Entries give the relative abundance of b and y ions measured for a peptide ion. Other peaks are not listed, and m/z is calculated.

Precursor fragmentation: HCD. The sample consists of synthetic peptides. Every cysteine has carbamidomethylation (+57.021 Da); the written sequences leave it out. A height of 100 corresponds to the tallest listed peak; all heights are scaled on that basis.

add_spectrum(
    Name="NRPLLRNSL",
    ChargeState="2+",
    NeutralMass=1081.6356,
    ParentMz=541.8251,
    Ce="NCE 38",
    ms2=[(132.102,5,"y1"),(219.134,8,"y2"),(271.151,39,"b2"),(297.690,1,"b5 2+"),(333.177,1,"y3"),(368.204,1,"b3"),(375.740,16,"b6 2+"),(406.753,11,"y7 2+"),(432.762,9,"b7 2+"),(476.278,15,"b8 2+"),(481.288,16,"b4"),(484.804,6,"y8 2+"),(489.278,9,"y4"),(594.372,21,"b5"),(602.362,15,"y5"),(715.446,10,"y6"),(750.473,2,"b6"),(812.499,100,"y7")]
)

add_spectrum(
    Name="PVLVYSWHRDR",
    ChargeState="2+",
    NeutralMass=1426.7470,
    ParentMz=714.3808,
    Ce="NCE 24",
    ms2=[(175.119,100,"y1"),(197.128,11,"b2"),(290.146,7,"y2"),(310.213,15,"b3"),(409.281,8,"b4"),(572.344,4,"b5"),(583.306,5,"y4"),(616.320,15,"y9 2+"),(856.417,5,"y6"),(1019.481,8,"y7"),(1138.616,5,"b9"),(1253.643,89,"b10")]
)

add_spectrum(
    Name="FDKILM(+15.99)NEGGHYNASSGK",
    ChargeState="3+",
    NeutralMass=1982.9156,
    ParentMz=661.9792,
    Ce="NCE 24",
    ms2=[(147.113,16,"y1"),(263.103,8,"b2"),(291.166,11,"y3"),(391.198,16,"b3"),(432.204,12,"y8 2+"),(460.715,7,"y9 2+"),(489.225,32,"y10 2+"),(504.282,28,"b4"),(563.278,11,"y6"),(610.768,17,"y12 2+"),(617.366,7,"b5"),(629.798,47,"b11 2+"),(684.286,25,"y13 2+"),(711.330,7,"b12 2+"),(726.342,15,"y7"),(740.828,100,"y14 2+"),(797.370,69,"y15 2+"),(803.870,7,"b14 2+"),(847.386,10,"b15 2+"),(861.417,27,"y16 2+"),(918.931,11,"y17 2+"),(919.412,22,"b17 2+"),(920.422,7,"y9"),(977.444,9,"y10"),(1007.487,11,"b8"),(1121.530,6,"b10")]
)

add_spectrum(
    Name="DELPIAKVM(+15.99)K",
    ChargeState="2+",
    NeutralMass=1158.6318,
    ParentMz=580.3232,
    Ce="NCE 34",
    ms2=[(147.113,21,"y1"),(245.077,100,"b2"),(294.148,4,"y2"),(358.161,8,"b3"),(393.217,4,"y3"),(401.746,65,"y7 2+"),(455.214,2,"b4"),(458.288,9,"y8 2+"),(521.312,7,"y4"),(568.298,1,"b5"),(592.349,20,"y5"),(705.433,11,"y6"),(802.486,60,"y7"),(915.570,4,"y8")]
)

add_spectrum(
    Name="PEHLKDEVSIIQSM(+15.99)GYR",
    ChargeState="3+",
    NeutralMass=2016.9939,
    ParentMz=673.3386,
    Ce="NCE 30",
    ms2=[(175.119,50,"y1"),(227.103,17,"b2"),(364.162,20,"b3"),(379.169,9,"y6 2+"),(395.204,18,"y3"),(425.209,9,"b7 2+"),(435.711,16,"y7 2+"),(474.743,19,"b8 2+"),(477.246,11,"b4"),(518.259,57,"b9 2+"),(542.239,13,"y4"),(574.801,52,"b10 2+"),(629.271,73,"y5"),(757.330,100,"y6"),(849.410,12,"b7"),(870.414,69,"y7"),(896.457,14,"y15 2+"),(948.479,20,"b8"),(983.498,15,"y8"),(1035.510,23,"b9"),(1070.530,19,"y9"),(1148.595,14,"b10")]
)

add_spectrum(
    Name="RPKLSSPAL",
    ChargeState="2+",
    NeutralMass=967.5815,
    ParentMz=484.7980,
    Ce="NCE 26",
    ms2=[(132.102,10,"y1"),(203.139,2,"y2"),(254.161,10,"b2"),(300.192,49,"y3"),(335.206,3,"b6 2+"),(382.256,3,"b3"),(383.732,25,"b7 2+"),(387.224,7,"y4"),(419.251,100,"b8 2+"),(495.340,8,"b4"),(582.372,9,"b5"),(669.404,54,"b6"),(715.435,5,"y7"),(812.488,3,"y8"),(837.494,23,"b8")]
)

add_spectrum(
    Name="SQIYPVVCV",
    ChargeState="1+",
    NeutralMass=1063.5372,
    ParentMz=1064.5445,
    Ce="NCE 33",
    ms2=[(216.098,100,"b2"),(278.117,32,"y2"),(329.182,61,"b3"),(377.185,26,"y3"),(492.245,8,"b4"),(573.307,39,"y5"),(736.370,10,"y6")]
)

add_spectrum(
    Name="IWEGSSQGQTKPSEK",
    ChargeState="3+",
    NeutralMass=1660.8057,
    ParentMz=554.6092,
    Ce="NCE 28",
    ms2=[(147.113,2,"y1"),(300.171,26,"b2"),(429.213,4,"b3"),(437.735,1,"y8 2+"),(460.240,8,"y4"),(545.280,6,"y10 2+"),(588.796,4,"y11 2+"),(617.307,40,"y12 2+"),(681.828,100,"y13 2+"),(689.383,3,"y6"),(774.868,35,"y14 2+"),(874.463,4,"y8")]
)